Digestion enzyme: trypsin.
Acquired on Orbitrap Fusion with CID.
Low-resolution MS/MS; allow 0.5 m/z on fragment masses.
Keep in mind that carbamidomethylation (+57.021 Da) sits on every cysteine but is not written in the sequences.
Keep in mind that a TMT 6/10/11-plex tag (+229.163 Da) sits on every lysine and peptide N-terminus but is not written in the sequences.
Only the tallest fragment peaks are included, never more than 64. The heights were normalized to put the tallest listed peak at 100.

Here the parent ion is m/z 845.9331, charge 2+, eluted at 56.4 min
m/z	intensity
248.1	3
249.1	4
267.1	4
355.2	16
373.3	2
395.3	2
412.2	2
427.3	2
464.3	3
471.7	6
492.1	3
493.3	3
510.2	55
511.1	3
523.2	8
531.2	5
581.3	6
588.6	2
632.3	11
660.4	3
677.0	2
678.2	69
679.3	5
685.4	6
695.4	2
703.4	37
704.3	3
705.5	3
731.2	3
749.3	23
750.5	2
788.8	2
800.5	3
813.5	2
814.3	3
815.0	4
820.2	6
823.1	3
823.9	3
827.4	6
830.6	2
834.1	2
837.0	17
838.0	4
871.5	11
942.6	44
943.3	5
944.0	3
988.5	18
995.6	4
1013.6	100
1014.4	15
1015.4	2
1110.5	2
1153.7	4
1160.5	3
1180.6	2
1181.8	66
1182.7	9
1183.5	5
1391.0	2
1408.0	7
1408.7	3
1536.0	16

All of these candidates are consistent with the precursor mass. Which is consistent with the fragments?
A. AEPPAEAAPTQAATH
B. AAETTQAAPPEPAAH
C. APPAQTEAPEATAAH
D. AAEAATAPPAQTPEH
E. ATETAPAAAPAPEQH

E, which is ATETAPAAAPAPEQH. The counts of b and y ions that match are 3 for A, 7 for B, 4 for C, 5 for D and 20 for E.

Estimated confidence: 0.99
Ions assigned: 510.2 (y(4)) | 581.3 (y(5)) | 678.2 (y(6)) | 749.3 (y(7)) | 988.5 (y(10)) | 1160.5 (y(12)) | 531.2 (b(3)) | 632.3 (b(4)) | 703.4 (b(5)) | 800.5 (b(6)) | 871.5 (b(7)) | 942.6 (b(8)) | 1013.6 (b(9)) | 1110.5 (b(10)) | 1181.8 (b(11)) | 1536.0 (b(14)) | 267.1 (y(2)-NH3) | 395.3 (y(3)-H2O) | 660.4 (y(6)-H2O) | 731.2 (y(7)-H2O) | 685.4 (b(5)-H2O) | 995.6 (b(9)-H2O) | 1153.7 (a(11)) | 837.0 (parent-H2O++) | 511.1 (y(4) iso1) | 679.3 (y(6) iso1) | 704.3 (b(5) iso1) | 1014.4 (b(9) iso1) | 1182.7 (b(11) iso1)